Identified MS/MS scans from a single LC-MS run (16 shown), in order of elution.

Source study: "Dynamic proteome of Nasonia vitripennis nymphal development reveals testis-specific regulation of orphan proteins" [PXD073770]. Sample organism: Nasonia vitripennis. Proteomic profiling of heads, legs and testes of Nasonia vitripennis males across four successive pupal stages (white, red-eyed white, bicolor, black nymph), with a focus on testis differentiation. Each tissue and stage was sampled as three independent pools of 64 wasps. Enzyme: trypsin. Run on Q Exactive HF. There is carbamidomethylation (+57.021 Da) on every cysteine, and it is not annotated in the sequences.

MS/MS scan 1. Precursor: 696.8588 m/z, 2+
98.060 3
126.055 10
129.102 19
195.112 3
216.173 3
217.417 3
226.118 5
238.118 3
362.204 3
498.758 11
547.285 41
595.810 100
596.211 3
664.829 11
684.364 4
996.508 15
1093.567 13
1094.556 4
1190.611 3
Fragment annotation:
362.204 y3 +TNK
684.364 y7
996.508 y10 +PQS
498.758 y10^2+
1093.567 y11 +P
547.285 y11^2+
1190.611 y12 +P
595.810 y12^2+
129.102 y1-18
195.112 int(PP)
226.118 int(PQ)
Possible identities:
  TTPPPQSPGPATNK (prob. 0.90)

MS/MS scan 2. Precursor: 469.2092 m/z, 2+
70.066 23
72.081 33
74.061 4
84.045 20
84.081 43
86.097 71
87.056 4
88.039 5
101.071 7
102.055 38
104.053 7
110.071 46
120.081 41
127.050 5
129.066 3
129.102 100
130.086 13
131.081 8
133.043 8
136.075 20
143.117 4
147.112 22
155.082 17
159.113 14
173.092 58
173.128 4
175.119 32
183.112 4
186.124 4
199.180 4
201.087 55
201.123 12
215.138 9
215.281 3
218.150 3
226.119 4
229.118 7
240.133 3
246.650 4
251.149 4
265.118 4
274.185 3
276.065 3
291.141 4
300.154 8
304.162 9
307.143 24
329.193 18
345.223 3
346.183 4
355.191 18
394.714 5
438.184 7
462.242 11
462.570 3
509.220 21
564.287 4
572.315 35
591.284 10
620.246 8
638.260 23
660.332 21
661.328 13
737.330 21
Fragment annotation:
147.112 y1 +K
307.143 y2 +C
438.184 y3 +M
509.220 y4 +A
638.260 y5 +E
737.330 y6 +V
201.087 b2 +AE
300.154 b3 +V
129.102 y1-18
130.086 y1-17
620.246 y5-18
173.092 a2
72.081 V immonium
84.045 E-18 immonium
84.081 K-17 immonium
102.055 E immonium
104.053 M immonium
133.043 C(cam) immonium
Possible identities:
  AEVEAMCK (prob. 0.99)

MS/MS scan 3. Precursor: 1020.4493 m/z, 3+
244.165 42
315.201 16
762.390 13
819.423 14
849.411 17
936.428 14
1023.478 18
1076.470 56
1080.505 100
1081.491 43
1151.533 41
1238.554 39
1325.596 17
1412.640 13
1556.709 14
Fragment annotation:
244.165 y2 +PK
762.390 y8
849.411 y9 +S
936.428 y10 +S
1023.478 y11 +S
1080.505 y12 +G
1151.533 y13 +A
1238.554 y14 +S
1325.596 y15 +S
1412.640 y16 +S
1556.709 y18 +GS
315.201 b3 +SKV
1076.470 b12
Possible identities:
  SKVAGGSCSNGAGPSGEGSSSSAGSSSSASMAAPK (prob. 0.90)

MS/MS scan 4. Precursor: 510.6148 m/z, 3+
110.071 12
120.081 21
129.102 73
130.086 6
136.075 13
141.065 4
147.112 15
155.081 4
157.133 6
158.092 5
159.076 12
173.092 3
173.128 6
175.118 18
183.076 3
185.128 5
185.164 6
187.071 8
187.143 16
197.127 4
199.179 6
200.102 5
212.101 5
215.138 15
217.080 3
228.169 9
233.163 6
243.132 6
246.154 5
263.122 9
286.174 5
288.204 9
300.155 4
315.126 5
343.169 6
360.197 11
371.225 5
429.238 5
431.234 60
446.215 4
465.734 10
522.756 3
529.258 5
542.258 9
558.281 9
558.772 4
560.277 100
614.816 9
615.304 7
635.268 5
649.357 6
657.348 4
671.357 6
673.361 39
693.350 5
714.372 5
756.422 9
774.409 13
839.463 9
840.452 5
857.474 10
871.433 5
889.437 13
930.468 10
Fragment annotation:
175.118 y1 +R
246.154 y2 +A
360.197 y3 +N
431.234 y4 +A
560.277 y5 +E
673.361 y6 +L
774.409 y7 +T
889.437 y8 +D
228.169 b2 +VK
756.422 b7
857.474 b8 +T
429.238 b8^2+
158.092 y1-17
343.169 y3-17
871.433 y8-18
839.463 b8-18
840.452 b8-17
157.133 int(LA-28)
185.128 int(LA)
187.143 int(TL-28)
197.127 int(TL-18)
200.102 int(AQ)
215.138 int(TL)
217.080 int(DT)
243.132 int(LE)
286.174 int(TLA)
315.126 int(AQD)
Possible identities:
  VKTLAQDTLEANAR (prob. 0.98)

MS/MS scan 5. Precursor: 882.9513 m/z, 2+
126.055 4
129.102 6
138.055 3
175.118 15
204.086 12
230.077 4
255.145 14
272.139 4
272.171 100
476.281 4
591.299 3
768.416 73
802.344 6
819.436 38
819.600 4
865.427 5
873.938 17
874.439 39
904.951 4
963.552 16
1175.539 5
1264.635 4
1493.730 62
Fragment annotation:
175.118 y1 +R
272.171 y2 +P
963.552 y9
768.416 y15^2+
230.077 b2 +ND
802.344 b8
1493.730 b15
255.145 y2-17
873.938 p-18^2+
874.439 p-17^2+
Possible identities:
  NDTSGNGRPAPLLAEPR (prob. 0.90)

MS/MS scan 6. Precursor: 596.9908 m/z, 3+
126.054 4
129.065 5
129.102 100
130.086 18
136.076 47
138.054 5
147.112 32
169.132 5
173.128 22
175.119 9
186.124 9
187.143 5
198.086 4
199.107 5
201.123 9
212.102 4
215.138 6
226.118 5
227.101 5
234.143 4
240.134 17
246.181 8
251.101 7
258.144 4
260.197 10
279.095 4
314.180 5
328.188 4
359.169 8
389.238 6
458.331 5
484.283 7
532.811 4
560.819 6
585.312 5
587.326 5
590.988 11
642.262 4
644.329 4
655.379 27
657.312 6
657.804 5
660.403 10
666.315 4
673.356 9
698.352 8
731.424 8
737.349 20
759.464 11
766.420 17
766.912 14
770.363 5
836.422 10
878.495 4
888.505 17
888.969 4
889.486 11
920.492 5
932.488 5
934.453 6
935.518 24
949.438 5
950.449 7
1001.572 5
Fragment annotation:
147.112 y1 +K
246.181 y2 +V
458.331 y4 +VI
660.403 y6 +SD
759.464 y7 +V
888.505 y8 +E
1001.572 y9 +I
766.420 y14^2+
258.144 b2 +EK
666.315 b12^2+
129.102 y1-18
130.086 y1-17
240.134 b2-18
642.262 b6-18
770.363 b7-18
657.312 b12-18^2+
657.804 b12-17^2+
590.988 p-18^3+
328.188 int(DVI)
Possible identities:
  EKGETDKIEVSDVIVK (prob. 0.99)
Likely co-fragmented peptide: AGKGFTLQELK (2+), giving b2 129.065, y2 260.197, b4 314.180, y3 389.238, y6 731.424, y7 878.495, b9 932.488, y8 935.518

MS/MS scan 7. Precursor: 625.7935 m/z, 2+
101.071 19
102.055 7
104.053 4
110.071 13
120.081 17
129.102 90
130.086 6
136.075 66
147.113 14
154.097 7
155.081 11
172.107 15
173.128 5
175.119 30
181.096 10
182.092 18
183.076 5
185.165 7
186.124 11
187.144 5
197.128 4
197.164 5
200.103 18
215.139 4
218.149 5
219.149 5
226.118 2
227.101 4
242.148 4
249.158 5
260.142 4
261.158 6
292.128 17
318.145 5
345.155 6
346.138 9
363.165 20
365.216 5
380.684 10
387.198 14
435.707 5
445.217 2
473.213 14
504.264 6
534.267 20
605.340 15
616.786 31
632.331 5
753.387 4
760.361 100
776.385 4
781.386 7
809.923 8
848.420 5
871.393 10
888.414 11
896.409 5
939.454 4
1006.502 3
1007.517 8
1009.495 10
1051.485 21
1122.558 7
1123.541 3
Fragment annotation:
175.119 y1 +R
387.198 y3 +PD
534.267 y4 +F
760.361 y6 +PE
380.684 y6^2+
888.414 y7 +Q
1051.485 y8 +Y
200.103 b2 +QA
363.165 b3 +Y
871.393 y7-17
435.707 y7-18^2+
182.092 b2-18
183.076 b2-17
345.155 b3-18
346.138 b3-17
473.213 b4-18
101.071 a1
172.107 a2
616.786 p-18^2+
226.118 int(QP)
227.101 int(PE)
292.128 int(YQ)
102.055 E immonium
120.081 F immonium
136.075 Y immonium
Possible identities:
  QAYQPEFPDR (prob. 0.99)

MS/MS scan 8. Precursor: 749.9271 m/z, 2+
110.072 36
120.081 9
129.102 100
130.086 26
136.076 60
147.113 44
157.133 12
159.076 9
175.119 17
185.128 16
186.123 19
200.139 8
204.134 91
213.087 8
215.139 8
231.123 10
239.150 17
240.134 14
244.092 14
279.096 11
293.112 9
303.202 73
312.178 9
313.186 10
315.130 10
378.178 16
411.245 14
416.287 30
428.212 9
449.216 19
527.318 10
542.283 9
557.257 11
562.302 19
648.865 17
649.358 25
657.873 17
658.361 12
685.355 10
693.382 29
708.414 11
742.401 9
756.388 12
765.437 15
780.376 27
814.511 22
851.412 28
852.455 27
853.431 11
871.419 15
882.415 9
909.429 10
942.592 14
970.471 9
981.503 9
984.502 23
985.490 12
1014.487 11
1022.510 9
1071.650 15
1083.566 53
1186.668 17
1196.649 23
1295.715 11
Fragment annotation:
147.113 y1 +K
204.134 y2 +G
303.202 y3 +V
416.287 y4 +I
814.511 y8
942.592 y9 +K
1071.650 y10 +E
1186.668 y11 +D
657.873 y12^2+ +Q
693.382 y13^2+ +A
185.128 b2 +LA
313.186 b3 +Q
428.212 b4 +D
557.257 b5 +E
685.355 b6 +K
756.388 b7 +A
871.419 b8 +D
984.502 b9 +L
1083.566 b10 +V
542.283 b10^2+
1196.649 b11 +I
1295.715 b12 +V
129.102 y1-18
130.086 y1-17
186.123 y2-18
527.318 y10-18^2+
648.865 y12-18^2+
649.358 y12-17^2+
157.133 a2
200.139 int(KA)
244.092 int(QD)
315.130 int(AQD)
Possible identities:
  LAQDEKADLVIVGK (prob. 0.99)

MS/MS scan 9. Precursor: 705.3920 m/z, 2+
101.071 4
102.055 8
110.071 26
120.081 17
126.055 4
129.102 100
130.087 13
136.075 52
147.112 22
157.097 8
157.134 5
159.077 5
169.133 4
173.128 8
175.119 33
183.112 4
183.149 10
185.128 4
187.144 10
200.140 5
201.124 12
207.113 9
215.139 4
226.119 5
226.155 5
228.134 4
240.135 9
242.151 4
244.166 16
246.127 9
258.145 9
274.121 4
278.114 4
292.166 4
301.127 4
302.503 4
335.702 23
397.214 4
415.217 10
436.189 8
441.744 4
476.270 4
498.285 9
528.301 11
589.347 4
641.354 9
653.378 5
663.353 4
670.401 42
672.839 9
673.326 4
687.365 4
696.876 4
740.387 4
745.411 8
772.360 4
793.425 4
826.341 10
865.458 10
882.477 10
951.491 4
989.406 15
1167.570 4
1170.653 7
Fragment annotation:
175.119 y1 +R
670.401 y5
882.477 y7 +PD
441.744 y7^2+
498.285 y8^2+ +L
185.128 b2 +LA
415.217 b4 +TE
528.301 b5 +L
740.387 b7 +PD
653.378 y5-17
865.458 y7-17
397.214 b4-18
157.134 a2
696.876 p-17^2+
102.055 E immonium
Possible identities:
  LATELPDPELRR (prob. 0.90)

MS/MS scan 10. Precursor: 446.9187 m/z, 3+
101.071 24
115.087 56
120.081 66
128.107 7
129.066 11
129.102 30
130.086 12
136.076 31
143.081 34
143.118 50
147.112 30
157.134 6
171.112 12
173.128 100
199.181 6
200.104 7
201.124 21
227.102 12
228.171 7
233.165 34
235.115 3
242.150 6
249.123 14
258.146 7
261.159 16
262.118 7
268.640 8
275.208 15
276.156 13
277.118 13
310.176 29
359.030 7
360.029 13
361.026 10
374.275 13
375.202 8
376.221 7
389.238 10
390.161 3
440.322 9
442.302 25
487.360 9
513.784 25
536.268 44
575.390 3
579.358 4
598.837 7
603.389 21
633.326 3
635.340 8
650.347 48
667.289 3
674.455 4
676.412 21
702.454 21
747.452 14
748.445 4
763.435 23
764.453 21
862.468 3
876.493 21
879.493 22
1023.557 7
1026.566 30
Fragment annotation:
147.112 y1 +K
275.208 y2 +K
374.275 y3 +V
487.360 y4 +I
879.493 y7 +DNY
1026.566 y8 +F
513.784 y8^2+
598.837 y10^2+ +GI
143.081 b2 +AA
200.104 b3 +G
129.102 y1-18
130.086 y1-17
862.468 y7-17
115.087 a2
242.150 int(AGI)
376.221 int(YIV)
120.081 F immonium
136.076 Y immonium
Possible identities:
  AAGIFDNYIVKK (prob. 0.99)
Likely co-fragmented peptide: SIIFEAPHPVVK (3+), giving b2 201.124, y4 442.302, y5 579.358, y6 676.412, y7 747.452, y8 876.493, y9 1023.557

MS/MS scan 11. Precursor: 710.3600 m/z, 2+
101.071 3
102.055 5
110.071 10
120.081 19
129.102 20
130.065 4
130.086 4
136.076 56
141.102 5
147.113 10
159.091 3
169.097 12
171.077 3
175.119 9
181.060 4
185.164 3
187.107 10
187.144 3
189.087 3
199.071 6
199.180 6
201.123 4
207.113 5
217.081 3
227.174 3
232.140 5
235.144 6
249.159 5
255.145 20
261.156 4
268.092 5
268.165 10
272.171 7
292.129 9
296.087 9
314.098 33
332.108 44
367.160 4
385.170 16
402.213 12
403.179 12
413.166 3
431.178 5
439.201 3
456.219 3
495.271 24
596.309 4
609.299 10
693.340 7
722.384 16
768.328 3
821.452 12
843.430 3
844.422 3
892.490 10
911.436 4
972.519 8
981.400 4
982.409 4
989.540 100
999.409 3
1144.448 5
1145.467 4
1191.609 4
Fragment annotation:
147.113 y1 +K
261.156 y2 +N
609.299 y5 +NSF
722.384 y6 +L
821.452 y7 +V
892.490 y8 +A
989.540 y9 +P
495.271 y9^2+
217.081 b2 +ES
332.108 b3 +D
431.178 b4 +V
129.102 y1-18
130.086 y1-17
972.519 y9-17
199.071 b2-18
314.098 b3-18
413.166 b4-18
102.055 a1
189.087 a2
141.102 int(PA-28)
169.097 int(PA)
268.165 int(VPA)
120.081 F immonium
Possible identities:
  ESDVPAVLNSFNK (prob. 0.99)

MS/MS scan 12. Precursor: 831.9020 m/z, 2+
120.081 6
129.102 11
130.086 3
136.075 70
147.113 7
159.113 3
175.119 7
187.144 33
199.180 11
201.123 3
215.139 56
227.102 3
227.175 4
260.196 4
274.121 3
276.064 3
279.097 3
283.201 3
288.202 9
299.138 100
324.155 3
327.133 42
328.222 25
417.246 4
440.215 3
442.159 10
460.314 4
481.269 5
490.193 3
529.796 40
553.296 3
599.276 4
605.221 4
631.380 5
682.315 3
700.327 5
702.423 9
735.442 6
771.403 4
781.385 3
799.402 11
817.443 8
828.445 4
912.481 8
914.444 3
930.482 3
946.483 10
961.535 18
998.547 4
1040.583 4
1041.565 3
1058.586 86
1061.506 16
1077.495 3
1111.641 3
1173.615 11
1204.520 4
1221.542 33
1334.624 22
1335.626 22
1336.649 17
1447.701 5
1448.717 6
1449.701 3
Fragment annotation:
147.113 y1 +K
260.196 y2 +L
460.314 y4 +TV
735.442 y6 +FQ
961.535 y8 +PE
481.269 y8^2+
1058.586 y9 +P
529.796 y9^2+
1173.615 y10 +D
327.133 b2 +YY
490.193 b3 +Y
605.221 b4 +D
129.102 y1-18
130.086 y1-17
1040.583 y9-18
1041.565 y9-17
299.138 a2
201.123 int(TV)
227.102 int(PE)
279.097 int(YD)
324.155 int(PPE)
442.159 int(YYD)
700.327 int(PPEFQT)
120.081 F immonium
136.075 Y immonium
Possible identities:
  YYYDPPEFQTVLK (prob. 0.90)
Likely co-fragmented peptide: TLIICDEDATLELR (2+), giving y1 175.119, b2 215.139, y2 288.202, b3 328.222, y3 417.246, y5 631.380, y7 817.443, y8 946.483, y9 1061.506, y10 1221.542, y11 1334.624, y12 1447.701

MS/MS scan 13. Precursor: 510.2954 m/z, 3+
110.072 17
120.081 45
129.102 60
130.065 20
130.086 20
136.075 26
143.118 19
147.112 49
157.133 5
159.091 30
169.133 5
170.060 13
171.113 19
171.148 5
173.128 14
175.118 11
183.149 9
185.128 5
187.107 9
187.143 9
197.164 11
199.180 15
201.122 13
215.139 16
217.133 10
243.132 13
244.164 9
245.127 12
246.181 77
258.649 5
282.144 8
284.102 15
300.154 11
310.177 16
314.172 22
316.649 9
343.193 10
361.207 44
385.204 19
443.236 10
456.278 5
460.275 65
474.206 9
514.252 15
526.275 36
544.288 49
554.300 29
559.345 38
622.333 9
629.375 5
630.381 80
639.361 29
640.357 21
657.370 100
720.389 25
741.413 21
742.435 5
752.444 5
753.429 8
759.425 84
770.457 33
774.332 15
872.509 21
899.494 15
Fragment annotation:
147.112 y1 +K
246.181 y2 +V
361.207 y3 +D
460.275 y4 +V
559.345 y5 +V
630.381 y6 +A
759.425 y7 +E
872.509 y8 +I
443.236 b3 +KWQ
544.288 b4 +T
657.370 b5 +L
770.457 b6 +I
899.494 b7 +E
129.102 y1-18
130.086 y1-17
343.193 y3-18
741.413 y7-18
526.275 b4-18
639.361 b5-18
752.444 b6-18
753.429 b6-17
629.375 a5
143.118 int(AV-28)
171.113 int(AV)
187.143 int(TL-28)
215.139 int(TL)
243.132 int(IE)
282.144 int(EAV-18)
300.154 int(EAV)
314.172 int(IEA)
385.204 int(AVVD)
456.278 int(QTLI)
159.091 W immonium
Possible identities:
  KWQTLIEAVVDVK (prob. 0.99)

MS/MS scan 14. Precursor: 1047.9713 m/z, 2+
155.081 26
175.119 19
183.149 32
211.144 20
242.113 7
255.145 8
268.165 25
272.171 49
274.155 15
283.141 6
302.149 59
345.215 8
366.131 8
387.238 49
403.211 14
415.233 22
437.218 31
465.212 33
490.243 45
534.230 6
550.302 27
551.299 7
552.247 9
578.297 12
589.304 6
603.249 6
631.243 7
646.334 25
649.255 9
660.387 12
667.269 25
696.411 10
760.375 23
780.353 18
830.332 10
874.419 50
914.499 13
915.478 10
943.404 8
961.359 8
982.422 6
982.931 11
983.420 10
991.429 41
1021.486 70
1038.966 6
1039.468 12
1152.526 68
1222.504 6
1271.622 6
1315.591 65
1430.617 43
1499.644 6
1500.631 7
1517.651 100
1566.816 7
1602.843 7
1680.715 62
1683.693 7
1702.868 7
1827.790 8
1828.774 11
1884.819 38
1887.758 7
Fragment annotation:
175.119 y1 +R
272.171 y2 +P
403.211 y3 +M
490.243 y4 +S
646.334 y6 +GV
760.375 y7 +N
874.419 y8 +N
1021.486 y9 +F
1152.526 y10 +M
1315.591 y11 +Y
1430.617 y12 +D
1517.651 y13 +S
1680.715 y14 +Y
1827.790 y15 +F
991.429 y17^2+ +PG
211.144 b2 +LP
268.165 b3 +G
415.233 b4 +F
578.297 b5 +Y
780.353 b7 +SD
255.145 y2-17
1499.644 y13-18
1500.631 y13-17
982.422 y17-18^2+
183.149 a2
387.238 a4
550.302 a5
1038.966 p-18^2+
1039.468 p-17^2+
155.081 int(PG)
302.149 int(PGF)
366.131 int(YSD)
465.212 int(PGFY)
552.247 int(PGFYS)
667.269 int(PGFYSD)
982.931 y17-18^2+ isotope
Possible identities:
  LPGFYSDYMFNNGVSMPR (prob. 0.99)

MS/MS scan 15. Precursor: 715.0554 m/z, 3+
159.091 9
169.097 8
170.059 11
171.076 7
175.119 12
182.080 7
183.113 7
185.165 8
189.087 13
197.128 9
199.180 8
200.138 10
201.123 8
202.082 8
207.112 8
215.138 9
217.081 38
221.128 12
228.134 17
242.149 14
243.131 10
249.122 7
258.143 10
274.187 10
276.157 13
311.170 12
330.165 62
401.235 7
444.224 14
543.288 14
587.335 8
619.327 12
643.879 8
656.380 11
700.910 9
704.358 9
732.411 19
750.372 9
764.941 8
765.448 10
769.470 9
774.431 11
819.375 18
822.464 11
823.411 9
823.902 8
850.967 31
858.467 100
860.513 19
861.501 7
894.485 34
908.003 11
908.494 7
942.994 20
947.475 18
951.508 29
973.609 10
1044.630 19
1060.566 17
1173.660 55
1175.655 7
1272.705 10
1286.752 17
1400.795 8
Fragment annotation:
276.157 y2 +EK
619.327 y5 +TLE
732.411 y6 +I
860.513 y7 +K
1044.630 y9 +AI
1173.660 y10 +E
587.335 y10^2+
1286.752 y11 +I
643.879 y11^2+
764.941 y13^2+ +EL
822.464 y14^2+ +D
850.967 y15^2+ +G
894.485 y16^2+ +S
951.508 y17^2+ +N
242.149 b3 +AGL
258.143 y2-18
942.994 y17-17^2+
765.448 y13^2+ isotope
Possible identities:
  AGLNSGDELIEAIKITLEEK (prob. 0.99)
Likely co-fragmented peptide: TDLVPAFQVLLKDTEAEVR (3+), giving y1 175.119, b2 217.081, y2 274.187, b3 330.165, y6 704.358, y8 947.475, y9 1060.566, y11 1272.705

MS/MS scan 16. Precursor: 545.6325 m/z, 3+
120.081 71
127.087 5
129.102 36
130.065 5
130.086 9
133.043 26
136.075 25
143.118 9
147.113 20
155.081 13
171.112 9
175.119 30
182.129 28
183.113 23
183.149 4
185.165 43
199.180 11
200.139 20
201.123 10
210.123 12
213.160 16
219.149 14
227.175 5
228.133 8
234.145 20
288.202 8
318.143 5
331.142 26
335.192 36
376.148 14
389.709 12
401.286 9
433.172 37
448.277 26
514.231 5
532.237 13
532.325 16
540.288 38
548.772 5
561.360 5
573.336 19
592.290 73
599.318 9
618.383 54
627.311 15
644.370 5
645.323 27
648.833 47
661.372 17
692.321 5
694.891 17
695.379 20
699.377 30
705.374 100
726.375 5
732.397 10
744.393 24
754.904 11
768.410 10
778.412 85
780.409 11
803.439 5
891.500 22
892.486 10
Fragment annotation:
147.113 y1 +K
234.145 y2 +S
335.192 y3 +T
448.277 y4 +I
561.360 y5 +L
618.383 y6 +G
778.412 y7 +C
389.709 y7^2+
891.500 y8 +L
213.160 b2 +LV
645.323 b6
744.393 b7 +V
129.102 y1-18
130.086 y1-17
627.311 b6-18
726.375 b7-18
185.165 a2
318.143 int(GPY)
331.142 int(LCG)
376.148 int(PYD)
433.172 int(GPYD)
133.043 C(cam) immonium
136.075 Y immonium
Possible identities:
  LVGPYDVLCGLITSK (prob. 0.99)